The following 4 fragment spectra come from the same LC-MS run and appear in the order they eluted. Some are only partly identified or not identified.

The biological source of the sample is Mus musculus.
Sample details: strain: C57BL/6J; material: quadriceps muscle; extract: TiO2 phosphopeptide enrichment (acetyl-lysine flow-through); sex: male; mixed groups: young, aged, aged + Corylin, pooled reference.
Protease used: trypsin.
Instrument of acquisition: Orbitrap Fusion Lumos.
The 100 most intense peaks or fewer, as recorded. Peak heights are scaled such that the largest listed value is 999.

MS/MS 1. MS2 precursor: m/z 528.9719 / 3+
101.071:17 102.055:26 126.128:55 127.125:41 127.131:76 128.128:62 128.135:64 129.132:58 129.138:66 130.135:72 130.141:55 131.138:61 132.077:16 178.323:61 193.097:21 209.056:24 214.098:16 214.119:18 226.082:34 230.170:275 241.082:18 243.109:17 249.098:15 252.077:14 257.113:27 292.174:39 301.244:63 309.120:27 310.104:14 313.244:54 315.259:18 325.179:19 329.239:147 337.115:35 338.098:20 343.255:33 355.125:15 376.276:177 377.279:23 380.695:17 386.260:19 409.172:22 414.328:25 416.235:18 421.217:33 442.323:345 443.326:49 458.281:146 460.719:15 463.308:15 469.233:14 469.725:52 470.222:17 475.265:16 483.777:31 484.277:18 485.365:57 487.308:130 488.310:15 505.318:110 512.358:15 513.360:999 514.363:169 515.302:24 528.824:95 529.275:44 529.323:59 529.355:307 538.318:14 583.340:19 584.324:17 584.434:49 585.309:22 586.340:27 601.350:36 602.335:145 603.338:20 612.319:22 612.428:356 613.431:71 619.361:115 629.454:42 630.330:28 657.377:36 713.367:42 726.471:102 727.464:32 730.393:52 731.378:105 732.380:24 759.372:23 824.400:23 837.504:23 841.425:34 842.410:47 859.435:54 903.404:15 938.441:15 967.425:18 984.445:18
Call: [+229.1629]-VLAVNQEN[-17.0265]EK[+229.1629] (low) or [+229.1629]-VLAVNQ[-17.0265]ENEK[+229.1629] (very low)
Observed mass: 1583.894 Da
Fragment annotation, assuming the first:
- b3+, 513.36
- b4+, 612.43
- b2+, 442.32
- tag ion, 230.17
- y1+, 376.28
- b3+ 13C, 514.36
- b1+, 329.24
- y3+, 602.34
- y2-H2O+, 487.31
- y2+, 505.32
- y4+, 731.38
- b5+, 726.47
- tag reporter, 127.13
- tag reporter, 130.14
- b4+ 13C, 613.43
- tag reporter, 129.14
- tag reporter, 128.14
- a1+, 301.24
- tag reporter, 128.13
- tag reporter, 131.14
- tag reporter, 129.13
- a3+, 485.37
- tag reporter, 130.14
- tag reporter, 126.13
- y5+, 859.44
- a4+, 584.43
- b2+ 13C, 443.33
- y5-NH3+, 842.41
- y4-H2O+, 713.37
- tag reporter, 127.13
- QEN[-17.0265]-H2O internal, 337.12
- y5-H2O+, 841.43
- y5-H2O++, 421.22
- imm. E, 102.06
- a2+, 414.33
- y4+ 13C, 732.38
- y1+ 13C, 377.28
- b6-NH3+, 837.50
- y3-NH3+, 585.31
- y3+ 13C, 603.34
- VN internal, 214.12
- NQ internal, 243.11
- y3-H2O+, 584.32
- imm. Q, 101.07
- QEN[-17.0265] internal, 355.13
- y2-H2O+ 13C, 488.31

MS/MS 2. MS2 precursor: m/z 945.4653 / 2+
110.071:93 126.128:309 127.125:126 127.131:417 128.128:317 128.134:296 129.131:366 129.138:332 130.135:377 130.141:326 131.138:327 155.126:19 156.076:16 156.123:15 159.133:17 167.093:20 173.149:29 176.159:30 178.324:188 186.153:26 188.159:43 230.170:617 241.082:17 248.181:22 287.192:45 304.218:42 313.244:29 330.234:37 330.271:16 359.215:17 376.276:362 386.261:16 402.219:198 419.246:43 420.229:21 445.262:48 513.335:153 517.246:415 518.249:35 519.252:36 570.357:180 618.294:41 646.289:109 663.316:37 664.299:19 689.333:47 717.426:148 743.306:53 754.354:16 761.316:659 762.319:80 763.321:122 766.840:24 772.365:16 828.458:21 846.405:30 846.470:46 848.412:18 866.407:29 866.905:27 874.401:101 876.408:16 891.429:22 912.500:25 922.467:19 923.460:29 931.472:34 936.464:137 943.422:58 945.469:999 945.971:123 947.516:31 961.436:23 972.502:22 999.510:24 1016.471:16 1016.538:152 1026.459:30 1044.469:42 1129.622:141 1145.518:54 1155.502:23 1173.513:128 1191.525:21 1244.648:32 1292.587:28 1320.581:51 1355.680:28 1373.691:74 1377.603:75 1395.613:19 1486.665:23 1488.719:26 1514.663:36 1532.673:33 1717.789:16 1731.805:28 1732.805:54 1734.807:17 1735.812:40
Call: [+229.1629]-GDDEDIS[-18.0106]TEFGHK[+229.1629] (fairly high)
Precursor error: -2.5 ppm; Protein: Histidine-rich calcium-binding protein (Hrc, Q9WVE4); Observed mass: 1888.916 Da; Order not shown by the fragments: none
Fragment annotation:
- prec++, 945.47
- b5+, 761.32
- tag ion, 230.17
- tag reporter, 127.13
- b3+, 517.25
- tag reporter, 130.14
- tag reporter, 129.13
- y1+, 376.28
- tag reporter, 129.14
- tag reporter, 131.14
- tag reporter, 130.14
- tag reporter, 128.13
- tag reporter, 126.13
- tag reporter, 128.13
- b2+, 402.22
- y3+, 570.36
- y2+, 513.34
- y7+, 1016.54
- y4+, 717.43
- y8+, 1129.62
- prec-H2O++, 936.46
- b9+, 1173.51
- tag reporter, 127.13
- prec++ 13C, 945.97
- b4+, 646.29
- b6+, 874.40
- imm. H, 110.07
- b5+ 13C, 762.32
- b11+, 1377.60
- y10+, 1373.69
- b7+, 943.42
- a9+, 1145.52
- b5-H2O+, 743.31
- b10+, 1320.58
- y5+, 846.47
- b1+, 287.19
- b8+, 1044.47
- a4+, 618.29
- b12+, 1514.66
- b3+ 13C, 518.25
- y9+, 1244.65
- y6+, 947.52
- b8-H2O+, 1026.46
- a6+, 846.41
- y10-H2O+, 1355.68
- a10+, 1292.59
- y11+, 1488.72
- y7-NH3+, 999.51
- b9-H2O+, 1155.50
- a12+, 1486.67
- y5-H2O+, 828.46
- a8+, 1016.47

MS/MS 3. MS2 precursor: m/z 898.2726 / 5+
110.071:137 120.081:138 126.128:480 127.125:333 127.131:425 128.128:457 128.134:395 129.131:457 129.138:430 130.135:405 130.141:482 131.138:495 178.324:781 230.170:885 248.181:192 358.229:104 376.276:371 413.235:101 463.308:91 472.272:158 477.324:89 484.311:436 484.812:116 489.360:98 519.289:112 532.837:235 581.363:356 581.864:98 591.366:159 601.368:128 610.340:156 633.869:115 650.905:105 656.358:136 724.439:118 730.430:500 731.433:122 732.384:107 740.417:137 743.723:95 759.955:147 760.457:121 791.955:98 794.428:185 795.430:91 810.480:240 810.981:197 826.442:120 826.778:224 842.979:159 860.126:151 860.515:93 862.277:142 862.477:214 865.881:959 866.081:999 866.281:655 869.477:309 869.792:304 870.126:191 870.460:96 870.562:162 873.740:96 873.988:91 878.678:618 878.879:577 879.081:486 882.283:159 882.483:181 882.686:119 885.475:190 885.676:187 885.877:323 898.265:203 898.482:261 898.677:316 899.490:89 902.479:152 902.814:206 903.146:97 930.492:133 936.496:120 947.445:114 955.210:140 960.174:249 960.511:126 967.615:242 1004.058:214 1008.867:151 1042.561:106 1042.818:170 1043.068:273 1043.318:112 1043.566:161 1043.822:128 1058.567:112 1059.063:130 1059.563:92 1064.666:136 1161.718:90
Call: [+229.1629]-QNPSPGARLS[+79.9663]QDK[+229.1629]QSLAEEQVTAFVNK[+229.1629]PSM[+15.9949]SK[+229.1629] via the M+2 peak (medium) or [+229.1629]-QNPS[+79.9663]PGARLSQDK[+229.1629]QSLAEEQVTAFVNK[+229.1629]PSM[+15.9949]SK[+229.1629] via the M+2 peak (very low) or [+229.1629]-QNPSPGARLSQDK[+229.1629]QS[+79.9663]LAEEQVTAFVNK[+229.1629]PSM[+15.9949]SK[+229.1629] via the M+2 peak (very low)
Protein: Junctophilin-1 (Jph1, Q9ET80); Observed mass: 4486.327 Da (M+2 peak)
Fragment annotation, assuming the first:
- tag ion, 230.17
- y5-CH4SO+, 730.43
- tag reporter, 131.14
- tag reporter, 130.14
- tag reporter, 126.13
- tag reporter, 128.13
- tag reporter, 129.13
- tag reporter, 129.14
- tag reporter, 127.13
- tag reporter, 130.14
- tag reporter, 128.13
- y1+, 376.28
- tag reporter, 127.13
- y5+, 794.43
- b2+, 472.27
- y3+, 610.34
- y10-CH4SO++, 759.96
- imm. F, 120.08
- b4+, 656.36
- y5-CH4SO+ 13C, 731.43
- y10-CH4SO++ 13C, 760.46
- b8++, 519.29
- b1+, 358.23
- y10++, 791.96
- y5+ 13C, 795.43
- y2+, 463.31

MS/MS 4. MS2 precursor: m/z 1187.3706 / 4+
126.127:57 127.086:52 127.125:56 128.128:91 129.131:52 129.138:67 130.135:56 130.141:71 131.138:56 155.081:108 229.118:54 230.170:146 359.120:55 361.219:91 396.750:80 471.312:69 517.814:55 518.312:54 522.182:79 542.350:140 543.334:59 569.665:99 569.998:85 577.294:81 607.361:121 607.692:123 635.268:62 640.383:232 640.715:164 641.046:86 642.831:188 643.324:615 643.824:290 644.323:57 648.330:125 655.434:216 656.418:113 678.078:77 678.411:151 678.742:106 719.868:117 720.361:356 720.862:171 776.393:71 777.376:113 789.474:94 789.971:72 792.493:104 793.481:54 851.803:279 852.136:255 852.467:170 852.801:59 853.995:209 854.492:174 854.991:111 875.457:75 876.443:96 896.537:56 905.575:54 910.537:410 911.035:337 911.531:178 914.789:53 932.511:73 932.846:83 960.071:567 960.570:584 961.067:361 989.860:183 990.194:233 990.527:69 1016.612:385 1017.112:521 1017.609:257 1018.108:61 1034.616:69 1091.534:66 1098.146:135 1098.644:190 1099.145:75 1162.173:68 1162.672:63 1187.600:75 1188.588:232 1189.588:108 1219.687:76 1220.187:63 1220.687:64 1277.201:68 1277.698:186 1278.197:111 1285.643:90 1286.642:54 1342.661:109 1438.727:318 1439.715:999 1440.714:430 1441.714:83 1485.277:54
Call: [+229.1629]-LQAIHLEGEK[+229.1629]EIVIYQDDLEGDVQIPGPPTNVQ[+0.9840]ASEVSR (low) or [+229.1629]-LQAIHLEGEK[+229.1629]EIVIYQDDLEGDVQIPGPPTN[+0.9840]VQASEVSR (very low)
Protein: Myomesin 2 (Myom2, Q14BI5); Observed mass: 4745.453 Da
Fragment annotation, assuming the first:
- y14+, 1439.72
- y12++, 643.32
- b13++ 13C, 960.57
- b13++, 960.07
- b14++ 13C, 1017.11
- y14+ 13C, 1440.71
- b12++, 910.54
- b14++, 1016.61
- b13++ 13C2, 961.07
- y14++, 720.36
- b12++ 13C, 911.04
- y12++ 13C, 643.82
- b18+++, 851.80
- b14++ 13C2, 1017.61
- b18+++ 13C, 852.14
- b22+++ 13C, 990.19
- b13+++, 640.38
- b4+, 655.43
- b11++, 854.00
- b15++ 13C, 1098.64
- b18++ 13C, 1277.70
- b22+++, 989.86
- b12++ 13C2, 911.53
- b11++ 13C, 854.49
- y14++ 13C, 720.86
- b18+++ 13C2, 852.47
- b13+++ 13C, 640.72
- b14+++ 13C, 678.41
- tag ion, 230.17
- b3+, 542.35
- b15++, 1098.15
- y6+, 648.33
- b12+++ 13C, 607.69
- b12+++, 607.36
- y7+, 777.38
- b11++ 13C2, 854.99
- b18++ 13C2, 1278.20
- y13+, 1342.66
- PG internal, 155.08
- b14+++ 13C2, 678.74
- b5+, 792.49
- b11+++, 569.67
- y8+, 876.44
- b10++, 789.47
- tag reporter, 128.13
- y3+, 361.22
- y12+, 1285.64
- b13+++ 13C2, 641.05
- b11+++ 13C, 570.00
- y14+ 13C2, 1441.71
- b20+++ 13C, 932.85
- y5+, 577.29
- b5++, 396.75
- YQDD internal, 522.18
- b14+++, 678.08
- b17++, 1219.69
- b15++ 13C2, 1099.15
- b20+++, 932.51
- b10++ 13C, 789.97
- tag reporter, 130.14
- b7+, 1034.62
- b22+++ 13C2, 990.53
- b2+, 471.31
- b18++, 1277.20
- b16++, 1162.17
- tag reporter, 129.14
- y10+, 1091.53
- b17++ 13C2, 1220.69
- b17++ 13C, 1220.19
- b16++ 13C, 1162.67
- b14++ 13C3, 1018.11
- b18+++ 13C3, 852.80
- y12++ 13C2, 644.32
- tag reporter, 126.13
- tag reporter, 127.13
- tag reporter, 131.14
- tag reporter, 130.14
- b7++, 517.81
- QDD internal, 359.12
- b6+, 905.58
- y12+ 13C, 1286.64
- DL internal, 229.12
- b7++ 13C, 518.31
- tag reporter, 129.13
- PG-CO internal, 127.09